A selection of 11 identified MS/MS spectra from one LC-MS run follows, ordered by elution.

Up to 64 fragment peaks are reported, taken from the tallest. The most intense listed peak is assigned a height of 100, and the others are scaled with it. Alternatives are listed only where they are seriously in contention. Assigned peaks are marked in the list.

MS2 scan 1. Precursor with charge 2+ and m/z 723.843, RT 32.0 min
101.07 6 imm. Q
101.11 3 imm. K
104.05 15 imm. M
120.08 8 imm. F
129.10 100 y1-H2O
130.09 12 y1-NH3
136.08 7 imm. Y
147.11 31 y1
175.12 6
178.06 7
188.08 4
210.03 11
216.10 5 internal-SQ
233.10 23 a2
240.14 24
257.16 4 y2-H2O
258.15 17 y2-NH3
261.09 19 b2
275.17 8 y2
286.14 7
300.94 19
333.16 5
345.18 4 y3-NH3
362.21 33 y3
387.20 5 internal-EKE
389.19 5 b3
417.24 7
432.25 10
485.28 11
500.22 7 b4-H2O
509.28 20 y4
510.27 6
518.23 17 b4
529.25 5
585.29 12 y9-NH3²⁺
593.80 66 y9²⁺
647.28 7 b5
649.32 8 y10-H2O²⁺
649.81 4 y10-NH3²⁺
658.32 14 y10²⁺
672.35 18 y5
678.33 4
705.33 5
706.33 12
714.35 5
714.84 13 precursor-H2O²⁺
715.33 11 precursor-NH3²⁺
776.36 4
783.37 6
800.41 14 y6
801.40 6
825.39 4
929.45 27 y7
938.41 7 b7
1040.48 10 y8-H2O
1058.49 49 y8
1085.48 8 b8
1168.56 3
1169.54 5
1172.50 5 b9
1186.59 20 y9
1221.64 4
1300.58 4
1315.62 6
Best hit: MEKEEQYFSQK [99%]

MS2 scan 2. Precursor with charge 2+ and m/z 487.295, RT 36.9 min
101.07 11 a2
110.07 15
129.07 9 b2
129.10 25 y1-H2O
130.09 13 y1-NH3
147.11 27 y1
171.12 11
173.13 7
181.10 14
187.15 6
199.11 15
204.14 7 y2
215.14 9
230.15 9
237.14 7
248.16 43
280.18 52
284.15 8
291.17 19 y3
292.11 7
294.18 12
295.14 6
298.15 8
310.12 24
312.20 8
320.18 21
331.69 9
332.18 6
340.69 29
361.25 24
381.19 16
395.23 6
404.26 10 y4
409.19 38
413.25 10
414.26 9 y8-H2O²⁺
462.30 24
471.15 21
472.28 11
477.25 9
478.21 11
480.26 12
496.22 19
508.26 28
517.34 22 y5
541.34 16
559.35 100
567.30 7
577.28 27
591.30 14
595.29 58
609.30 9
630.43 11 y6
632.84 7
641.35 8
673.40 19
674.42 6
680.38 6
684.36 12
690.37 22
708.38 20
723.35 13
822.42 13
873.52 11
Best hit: GANTIIISGK [90%]

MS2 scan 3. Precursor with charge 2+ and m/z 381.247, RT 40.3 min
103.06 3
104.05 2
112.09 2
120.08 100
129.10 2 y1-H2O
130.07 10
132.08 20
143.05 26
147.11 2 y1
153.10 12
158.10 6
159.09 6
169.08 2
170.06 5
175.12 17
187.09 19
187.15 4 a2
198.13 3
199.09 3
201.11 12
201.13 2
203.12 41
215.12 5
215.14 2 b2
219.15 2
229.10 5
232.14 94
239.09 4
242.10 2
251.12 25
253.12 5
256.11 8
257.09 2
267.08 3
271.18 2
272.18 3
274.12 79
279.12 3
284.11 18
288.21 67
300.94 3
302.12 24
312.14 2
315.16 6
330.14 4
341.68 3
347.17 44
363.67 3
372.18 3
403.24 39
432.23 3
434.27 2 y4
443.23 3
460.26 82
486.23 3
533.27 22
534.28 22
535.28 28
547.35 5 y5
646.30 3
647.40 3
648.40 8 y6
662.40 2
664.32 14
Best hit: ITLSSIK [90%]

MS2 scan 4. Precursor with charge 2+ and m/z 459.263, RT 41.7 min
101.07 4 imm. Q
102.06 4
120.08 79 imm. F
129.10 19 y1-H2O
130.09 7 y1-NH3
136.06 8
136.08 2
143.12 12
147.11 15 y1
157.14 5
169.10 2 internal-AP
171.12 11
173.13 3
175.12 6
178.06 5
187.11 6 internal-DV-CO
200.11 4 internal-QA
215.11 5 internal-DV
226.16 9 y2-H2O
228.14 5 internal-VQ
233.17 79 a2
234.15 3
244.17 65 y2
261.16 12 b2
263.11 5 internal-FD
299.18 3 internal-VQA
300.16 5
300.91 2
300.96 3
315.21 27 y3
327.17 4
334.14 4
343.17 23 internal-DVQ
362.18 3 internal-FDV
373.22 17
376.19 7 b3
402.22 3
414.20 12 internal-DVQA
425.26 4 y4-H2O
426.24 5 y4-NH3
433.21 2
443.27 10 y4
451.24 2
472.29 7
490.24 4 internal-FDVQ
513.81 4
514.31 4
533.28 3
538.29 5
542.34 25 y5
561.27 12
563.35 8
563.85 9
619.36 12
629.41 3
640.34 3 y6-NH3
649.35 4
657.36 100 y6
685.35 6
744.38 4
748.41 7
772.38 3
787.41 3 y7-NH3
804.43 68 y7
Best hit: IFDVQAPK [99%]
Probably mixed in: LGEFVPTR (2+), giving b2 at 171.12, y1 at 175.12, b3 at 300.16, y3 at 373.22, y4 at 472.29, y5 at 619.36, y6 at 748.41

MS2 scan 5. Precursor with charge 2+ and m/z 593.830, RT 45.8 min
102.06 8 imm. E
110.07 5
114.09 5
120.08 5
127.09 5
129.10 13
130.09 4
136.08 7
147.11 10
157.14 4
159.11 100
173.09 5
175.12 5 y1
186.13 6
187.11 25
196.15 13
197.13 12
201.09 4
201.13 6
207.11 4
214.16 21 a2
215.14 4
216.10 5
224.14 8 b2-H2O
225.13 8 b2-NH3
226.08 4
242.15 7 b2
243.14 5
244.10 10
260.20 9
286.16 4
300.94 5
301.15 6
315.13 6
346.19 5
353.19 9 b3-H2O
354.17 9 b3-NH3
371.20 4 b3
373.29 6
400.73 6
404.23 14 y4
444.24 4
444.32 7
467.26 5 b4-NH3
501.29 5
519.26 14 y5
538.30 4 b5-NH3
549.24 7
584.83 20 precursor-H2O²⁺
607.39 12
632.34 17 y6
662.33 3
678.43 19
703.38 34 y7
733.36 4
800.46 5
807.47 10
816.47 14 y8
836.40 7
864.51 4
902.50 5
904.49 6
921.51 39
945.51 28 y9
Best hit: QIEIAIDATGR [99%]

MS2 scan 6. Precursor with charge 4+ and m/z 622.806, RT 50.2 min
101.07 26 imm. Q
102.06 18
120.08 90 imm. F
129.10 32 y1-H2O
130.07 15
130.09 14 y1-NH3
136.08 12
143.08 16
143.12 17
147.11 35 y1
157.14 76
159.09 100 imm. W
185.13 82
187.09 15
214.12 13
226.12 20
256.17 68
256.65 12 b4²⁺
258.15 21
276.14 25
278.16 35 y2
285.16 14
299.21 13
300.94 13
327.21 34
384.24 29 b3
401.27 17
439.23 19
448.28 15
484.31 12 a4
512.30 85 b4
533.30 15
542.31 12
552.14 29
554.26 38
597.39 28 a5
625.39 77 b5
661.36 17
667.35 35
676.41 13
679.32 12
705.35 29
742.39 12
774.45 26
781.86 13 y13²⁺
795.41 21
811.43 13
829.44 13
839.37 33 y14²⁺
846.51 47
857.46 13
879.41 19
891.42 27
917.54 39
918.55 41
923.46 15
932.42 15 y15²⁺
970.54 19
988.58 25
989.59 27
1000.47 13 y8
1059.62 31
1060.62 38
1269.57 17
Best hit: RVQQLWDDFQTAHQLDNDMK [90%]
Probably mixed in: ALAAAGLEVTSIK (2+), giving b2 at 185.13, b3 at 256.17, b4 at 327.21, y4 at 448.28, y9 at 917.54, y10 at 988.58, y11 at 1059.62

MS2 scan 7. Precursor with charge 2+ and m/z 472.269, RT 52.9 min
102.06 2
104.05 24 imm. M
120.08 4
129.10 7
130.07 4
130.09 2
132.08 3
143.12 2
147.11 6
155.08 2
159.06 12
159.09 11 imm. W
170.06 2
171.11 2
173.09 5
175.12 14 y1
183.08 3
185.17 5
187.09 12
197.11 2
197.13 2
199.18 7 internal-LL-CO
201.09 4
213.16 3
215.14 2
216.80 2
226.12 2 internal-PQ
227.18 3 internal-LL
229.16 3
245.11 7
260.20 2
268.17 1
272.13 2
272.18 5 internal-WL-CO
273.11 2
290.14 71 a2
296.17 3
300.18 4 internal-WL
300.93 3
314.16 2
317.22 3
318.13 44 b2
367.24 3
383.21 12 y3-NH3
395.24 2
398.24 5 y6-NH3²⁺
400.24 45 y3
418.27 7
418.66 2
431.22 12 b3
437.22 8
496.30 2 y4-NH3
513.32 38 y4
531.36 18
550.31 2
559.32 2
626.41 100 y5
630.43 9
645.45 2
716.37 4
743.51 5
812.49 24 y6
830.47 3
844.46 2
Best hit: MWLLPQR [99%]

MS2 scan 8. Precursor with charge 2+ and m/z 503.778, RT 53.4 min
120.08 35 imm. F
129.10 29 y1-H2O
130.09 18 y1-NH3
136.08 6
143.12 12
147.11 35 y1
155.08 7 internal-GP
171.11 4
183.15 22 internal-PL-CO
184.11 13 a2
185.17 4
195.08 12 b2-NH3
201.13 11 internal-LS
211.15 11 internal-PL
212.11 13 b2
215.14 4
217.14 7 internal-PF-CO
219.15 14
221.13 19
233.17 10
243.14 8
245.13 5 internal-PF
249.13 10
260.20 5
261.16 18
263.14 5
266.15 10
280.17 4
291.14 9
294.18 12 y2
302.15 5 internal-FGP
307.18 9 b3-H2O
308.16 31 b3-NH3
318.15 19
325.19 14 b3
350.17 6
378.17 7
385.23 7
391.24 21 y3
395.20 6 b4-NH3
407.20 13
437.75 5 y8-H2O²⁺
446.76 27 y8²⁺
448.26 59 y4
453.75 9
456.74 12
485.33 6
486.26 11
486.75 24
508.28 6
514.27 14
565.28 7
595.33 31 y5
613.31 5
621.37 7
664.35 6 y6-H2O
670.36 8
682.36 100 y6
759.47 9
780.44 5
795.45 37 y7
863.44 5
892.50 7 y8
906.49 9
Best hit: NPLSFGPFK [99%]

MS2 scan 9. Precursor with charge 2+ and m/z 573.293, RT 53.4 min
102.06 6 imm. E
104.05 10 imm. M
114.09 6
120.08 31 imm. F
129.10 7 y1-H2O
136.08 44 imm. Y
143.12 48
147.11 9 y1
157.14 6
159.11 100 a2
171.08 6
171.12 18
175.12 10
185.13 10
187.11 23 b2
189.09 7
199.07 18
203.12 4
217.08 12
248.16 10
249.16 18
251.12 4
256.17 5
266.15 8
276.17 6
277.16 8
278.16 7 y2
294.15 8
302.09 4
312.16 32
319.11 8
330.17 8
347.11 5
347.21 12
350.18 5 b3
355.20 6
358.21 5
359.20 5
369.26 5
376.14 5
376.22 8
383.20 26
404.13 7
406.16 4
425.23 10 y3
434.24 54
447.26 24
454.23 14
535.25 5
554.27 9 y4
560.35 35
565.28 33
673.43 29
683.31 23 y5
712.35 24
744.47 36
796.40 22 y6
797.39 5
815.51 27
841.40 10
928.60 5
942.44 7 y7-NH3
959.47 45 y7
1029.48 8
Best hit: SVYLEEFMK [90%]
Probably mixed in: ESLAAILAQTK (2+), giving b2 at 217.08, y2 at 248.16, b3 at 330.17, y3 at 376.22, y4 at 447.26, y5 at 560.35, y6 at 673.43, y7 at 744.47, y8 at 815.51, y9 at 928.60

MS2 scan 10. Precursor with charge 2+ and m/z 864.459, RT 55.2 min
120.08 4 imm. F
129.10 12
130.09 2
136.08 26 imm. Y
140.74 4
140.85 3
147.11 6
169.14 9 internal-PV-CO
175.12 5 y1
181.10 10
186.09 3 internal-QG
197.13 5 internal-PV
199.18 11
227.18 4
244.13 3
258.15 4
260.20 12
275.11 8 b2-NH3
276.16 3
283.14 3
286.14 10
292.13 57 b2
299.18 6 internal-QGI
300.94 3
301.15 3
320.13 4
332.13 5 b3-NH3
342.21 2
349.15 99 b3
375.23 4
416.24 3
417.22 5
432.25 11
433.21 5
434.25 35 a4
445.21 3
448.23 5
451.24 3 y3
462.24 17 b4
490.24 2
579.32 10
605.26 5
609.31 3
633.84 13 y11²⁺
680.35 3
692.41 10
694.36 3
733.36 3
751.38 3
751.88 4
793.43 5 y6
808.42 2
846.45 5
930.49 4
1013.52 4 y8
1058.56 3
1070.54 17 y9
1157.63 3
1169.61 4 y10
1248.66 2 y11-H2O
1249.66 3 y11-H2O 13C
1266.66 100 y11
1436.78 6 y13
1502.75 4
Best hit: YQGIPVGGYTQIFER [90%]
Probably mixed in: LIDTEVQHLAFWEK (2+), giving y1 at 147.11, b2 at 227.18, y2 at 276.16, b3 at 342.21, y4 at 609.31, y5 at 680.35, y7 at 930.49, y8 at 1058.56, y9 at 1157.63, y12 at 1502.75

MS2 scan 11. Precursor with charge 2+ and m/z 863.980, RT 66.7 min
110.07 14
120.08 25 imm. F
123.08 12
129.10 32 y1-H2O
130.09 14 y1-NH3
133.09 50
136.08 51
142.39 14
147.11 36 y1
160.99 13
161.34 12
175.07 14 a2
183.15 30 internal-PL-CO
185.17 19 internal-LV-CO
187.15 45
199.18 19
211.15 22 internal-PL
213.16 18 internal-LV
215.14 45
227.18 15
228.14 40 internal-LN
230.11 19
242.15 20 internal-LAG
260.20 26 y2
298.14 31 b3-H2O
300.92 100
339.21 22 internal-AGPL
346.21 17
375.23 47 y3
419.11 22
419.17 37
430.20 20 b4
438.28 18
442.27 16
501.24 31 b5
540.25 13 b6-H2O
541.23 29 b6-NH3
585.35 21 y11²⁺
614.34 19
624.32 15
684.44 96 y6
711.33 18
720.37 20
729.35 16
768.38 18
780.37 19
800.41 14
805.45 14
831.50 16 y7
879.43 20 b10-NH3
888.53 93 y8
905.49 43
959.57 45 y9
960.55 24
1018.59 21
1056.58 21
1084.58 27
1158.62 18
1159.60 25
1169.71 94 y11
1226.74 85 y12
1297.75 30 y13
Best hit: DSLNAGPLAGFPLVDLK [99%]

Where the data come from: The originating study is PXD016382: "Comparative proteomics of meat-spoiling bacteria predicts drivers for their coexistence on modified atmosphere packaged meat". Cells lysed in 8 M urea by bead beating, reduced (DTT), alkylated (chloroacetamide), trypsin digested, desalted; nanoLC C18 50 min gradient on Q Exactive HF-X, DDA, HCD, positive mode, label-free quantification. The enzyme used for digestion was trypsin. Run on Q Exactive HF-X, fragmented with HCD.